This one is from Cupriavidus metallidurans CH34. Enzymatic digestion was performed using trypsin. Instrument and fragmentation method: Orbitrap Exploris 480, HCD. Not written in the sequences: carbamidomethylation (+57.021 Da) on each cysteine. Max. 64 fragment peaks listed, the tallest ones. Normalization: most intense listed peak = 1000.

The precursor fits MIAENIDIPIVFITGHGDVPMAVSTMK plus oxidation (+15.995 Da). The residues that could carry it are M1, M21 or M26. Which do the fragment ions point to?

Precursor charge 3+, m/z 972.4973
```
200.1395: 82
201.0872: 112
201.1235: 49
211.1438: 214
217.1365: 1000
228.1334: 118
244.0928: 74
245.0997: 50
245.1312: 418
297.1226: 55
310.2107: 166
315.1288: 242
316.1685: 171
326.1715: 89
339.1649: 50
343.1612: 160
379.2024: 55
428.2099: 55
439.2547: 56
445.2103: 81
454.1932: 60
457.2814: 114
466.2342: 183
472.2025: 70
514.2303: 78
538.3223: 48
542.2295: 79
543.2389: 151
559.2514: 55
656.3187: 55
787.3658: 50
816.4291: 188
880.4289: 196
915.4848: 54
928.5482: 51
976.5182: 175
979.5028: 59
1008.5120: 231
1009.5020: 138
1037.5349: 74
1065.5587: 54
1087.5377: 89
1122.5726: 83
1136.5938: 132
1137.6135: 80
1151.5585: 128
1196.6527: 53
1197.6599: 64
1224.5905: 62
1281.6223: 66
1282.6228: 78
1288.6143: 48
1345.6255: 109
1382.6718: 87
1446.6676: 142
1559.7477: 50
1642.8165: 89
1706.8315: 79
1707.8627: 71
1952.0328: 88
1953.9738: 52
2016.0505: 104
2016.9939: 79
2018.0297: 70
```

A fit to y3 at 379.2024 and y4 at 466.2342 is obtained with M21 and not with M26. The modification must be on M21, not on M1, to fit b2 at 245.1312, y8 at 880.4289 and y19 2+ at 1008.5120. M21 is the modified position, so the peptide reads MIAENIDIPIVFITGHGDVPM(+15.99)AVSTMK.

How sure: almost certain
Annotation:
a2: 217.1365
b2: 245.1312
int AEN: 315.1288
y19 2+: 1008.5120
int IP: 211.1438
y8: 880.4289
y8-CH4SO: 816.4291
y4: 466.2342
y19-CH4SO 2+: 976.5182
b3: 316.1685
int PIV: 310.2107
int NID: 343.1612
y14: 1446.6676
y11: 1151.5585
int NI: 228.1334
int PIVF: 457.2814
int AE: 201.0872
y13: 1345.6255
y19: 2016.0505
y16-CH4SO: 1642.8165
int DIP: 326.1715
y19-CH4SO: 1952.0328
y14-CH4SO: 1382.6718
y21 2+: 1122.5726
int NI-CO: 200.1395
b4: 445.2103
y16: 1706.8315
b5-NH3: 542.2295
y13-CH4SO isotope: 1282.6228
int EN: 244.0928
b19-H2O: 2018.0297
int ENID: 472.2025
y13-CH4SO: 1281.6223
y9: 979.5028
int IDIP: 439.2547
b5: 559.2514
y3: 379.2024
b7: 787.3658
y15: 1559.7477
y12: 1288.6143